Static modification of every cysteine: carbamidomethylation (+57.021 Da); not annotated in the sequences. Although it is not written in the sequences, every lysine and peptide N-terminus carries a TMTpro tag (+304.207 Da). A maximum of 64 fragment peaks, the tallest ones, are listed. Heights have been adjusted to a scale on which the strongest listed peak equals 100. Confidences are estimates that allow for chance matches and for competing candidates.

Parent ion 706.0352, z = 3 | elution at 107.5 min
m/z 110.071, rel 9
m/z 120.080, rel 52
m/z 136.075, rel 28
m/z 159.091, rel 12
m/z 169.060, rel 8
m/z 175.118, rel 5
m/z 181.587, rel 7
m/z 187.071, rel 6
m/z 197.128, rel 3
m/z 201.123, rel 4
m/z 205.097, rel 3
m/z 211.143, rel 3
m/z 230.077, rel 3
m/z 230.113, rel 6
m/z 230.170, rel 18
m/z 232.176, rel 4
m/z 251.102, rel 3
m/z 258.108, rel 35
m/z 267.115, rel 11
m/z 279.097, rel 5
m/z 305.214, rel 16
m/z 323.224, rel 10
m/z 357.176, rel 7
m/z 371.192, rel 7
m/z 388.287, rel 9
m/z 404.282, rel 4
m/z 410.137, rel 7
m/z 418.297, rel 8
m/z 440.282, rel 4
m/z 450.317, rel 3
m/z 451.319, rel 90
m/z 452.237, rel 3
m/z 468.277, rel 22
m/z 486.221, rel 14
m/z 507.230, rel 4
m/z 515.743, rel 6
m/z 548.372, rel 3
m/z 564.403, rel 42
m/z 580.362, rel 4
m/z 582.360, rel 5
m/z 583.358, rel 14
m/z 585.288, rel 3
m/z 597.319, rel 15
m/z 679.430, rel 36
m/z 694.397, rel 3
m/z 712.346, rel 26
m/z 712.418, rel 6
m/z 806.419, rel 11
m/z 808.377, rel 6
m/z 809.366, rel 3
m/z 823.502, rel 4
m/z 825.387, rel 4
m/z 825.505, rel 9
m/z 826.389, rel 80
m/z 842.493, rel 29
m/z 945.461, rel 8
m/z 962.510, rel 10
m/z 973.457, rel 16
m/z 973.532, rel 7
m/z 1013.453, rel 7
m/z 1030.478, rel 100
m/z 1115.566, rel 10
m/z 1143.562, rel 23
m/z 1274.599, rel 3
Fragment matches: y1 (451.32), y2 (564.40), y3 (679.43), y4 (842.49), y5 (973.53), b1 (468.28), b2 (597.32), b3 (712.35), b4 (826.39), b5 (973.46), b6 (1030.48), b7 (1143.56), b8 (1274.60), b4-H2O (808.38), b4-NH3 (809.37), b6-NH3 (1013.45), a1 (440.28), a5 (945.46), a7 (1115.57), internal FG (205.10), internal DN (230.08), internal YD-CO (251.10), internal YD (279.10), internal MYD (410.14), F immonium (120.08), Y immonium (136.08), intact tag (305.21)
Proposed sequence: YEDNFGLMYDLK (prob. 99%)
Modified residues: only the fixed ones; Molecular formula: C85[13C]14H148N16[15N]4O28S; Calculated monoisotopic mass: 2115.0844 Da; Precursor mass error: -0.3 ppm; Observed mass: 2115.084 Da; Order not shown by the fragments: none

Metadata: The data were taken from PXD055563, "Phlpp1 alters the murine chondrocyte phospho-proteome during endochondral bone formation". Sample source (organism): Mus musculus. enzyme=trypsin. The spectra were recorded on Orbitrap Fusion Lumos.